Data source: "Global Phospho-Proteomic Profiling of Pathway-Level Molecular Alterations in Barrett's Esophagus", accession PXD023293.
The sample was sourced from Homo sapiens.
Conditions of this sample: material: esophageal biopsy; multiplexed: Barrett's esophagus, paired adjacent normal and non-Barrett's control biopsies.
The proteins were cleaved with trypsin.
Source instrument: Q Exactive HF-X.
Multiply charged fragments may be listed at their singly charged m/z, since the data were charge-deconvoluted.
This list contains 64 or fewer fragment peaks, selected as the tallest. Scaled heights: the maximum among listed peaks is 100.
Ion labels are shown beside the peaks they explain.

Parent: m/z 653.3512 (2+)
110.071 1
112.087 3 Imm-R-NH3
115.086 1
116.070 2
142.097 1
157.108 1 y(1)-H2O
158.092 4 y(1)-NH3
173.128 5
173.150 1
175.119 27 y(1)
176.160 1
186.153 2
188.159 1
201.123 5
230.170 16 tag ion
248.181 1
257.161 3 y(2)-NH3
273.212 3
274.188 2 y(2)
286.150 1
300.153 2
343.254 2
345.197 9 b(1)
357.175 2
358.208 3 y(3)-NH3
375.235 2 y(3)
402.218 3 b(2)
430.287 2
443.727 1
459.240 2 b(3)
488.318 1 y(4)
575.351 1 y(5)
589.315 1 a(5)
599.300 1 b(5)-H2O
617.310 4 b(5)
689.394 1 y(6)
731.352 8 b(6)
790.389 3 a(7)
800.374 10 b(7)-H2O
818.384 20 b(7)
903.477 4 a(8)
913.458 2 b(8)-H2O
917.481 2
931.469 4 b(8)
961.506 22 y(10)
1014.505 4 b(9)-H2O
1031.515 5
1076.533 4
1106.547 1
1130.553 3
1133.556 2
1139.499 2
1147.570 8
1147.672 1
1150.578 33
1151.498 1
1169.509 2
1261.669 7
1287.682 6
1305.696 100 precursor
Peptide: [+229.1629]-DGGGTNSITVR
Confidence: 99%
Modified residues: a TMT 6/10/11-plex tag on the N-terminus; Matched intensity: 70%; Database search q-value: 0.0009; Protein match: Multidrug resistance-associated protein 1 (ABCC1, P33527); Location: 637-647; Observed mass: 1304.688 Da